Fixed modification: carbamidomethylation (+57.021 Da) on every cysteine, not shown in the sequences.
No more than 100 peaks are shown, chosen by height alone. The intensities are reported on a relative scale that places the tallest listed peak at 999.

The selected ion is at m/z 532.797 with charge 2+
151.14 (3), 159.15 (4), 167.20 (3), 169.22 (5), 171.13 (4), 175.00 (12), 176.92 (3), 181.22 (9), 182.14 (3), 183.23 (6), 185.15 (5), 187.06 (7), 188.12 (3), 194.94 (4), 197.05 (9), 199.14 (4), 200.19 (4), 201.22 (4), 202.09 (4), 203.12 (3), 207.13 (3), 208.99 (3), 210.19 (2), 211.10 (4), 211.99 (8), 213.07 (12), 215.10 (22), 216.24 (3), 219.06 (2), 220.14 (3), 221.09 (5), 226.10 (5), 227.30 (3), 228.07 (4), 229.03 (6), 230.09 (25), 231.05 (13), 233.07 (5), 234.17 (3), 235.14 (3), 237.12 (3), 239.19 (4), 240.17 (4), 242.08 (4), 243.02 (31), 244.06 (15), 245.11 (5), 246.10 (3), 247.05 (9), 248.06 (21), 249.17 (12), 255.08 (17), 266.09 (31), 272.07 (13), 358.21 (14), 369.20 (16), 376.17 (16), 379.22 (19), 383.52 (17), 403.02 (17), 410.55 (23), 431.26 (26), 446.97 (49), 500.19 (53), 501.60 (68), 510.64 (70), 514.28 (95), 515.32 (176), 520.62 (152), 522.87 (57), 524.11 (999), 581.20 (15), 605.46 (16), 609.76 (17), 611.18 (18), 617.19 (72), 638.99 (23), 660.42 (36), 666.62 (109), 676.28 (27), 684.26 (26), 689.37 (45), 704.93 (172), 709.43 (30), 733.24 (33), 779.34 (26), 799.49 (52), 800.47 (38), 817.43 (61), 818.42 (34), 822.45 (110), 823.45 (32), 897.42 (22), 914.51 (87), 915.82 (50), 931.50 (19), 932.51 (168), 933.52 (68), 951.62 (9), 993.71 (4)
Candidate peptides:
#1 K[Label:2H(4)]DQYFLDK[Label:2H(4)], secure, 99%
Molecular formula: C49H65[2H]8N11O15 | Calculated monoisotopic mass: 1063.5790 Da | Intensity explained: 42% | Backbone bonds with an ion: 5 of 7 | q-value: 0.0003 | Organism: Homo sapiens | Observed mass: 1063.579 Da
Assigned peaks:
y2 +DK[Label:2H(4)]: 266.09
y5 +YFL: 689.37
y6 +Q: 817.43
y7 +D: 932.51
b7: 914.51
b2-18: 230.09
b7-17: 897.42
prec-18^2: 524.11
y6 13C: 818.42
y7 13C: 933.52

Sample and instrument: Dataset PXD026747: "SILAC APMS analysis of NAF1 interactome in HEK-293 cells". The sample was sourced from Homo sapiens. Recorded for this sample: strain: Flp-In T-REx 293; material: cells; time: 3 h induction. The protein sample was treated with trypsin for digestion. The peptides were measured on LTQ Orbitrap Elite. Expect fragment mass errors of up to 0.5 m/z.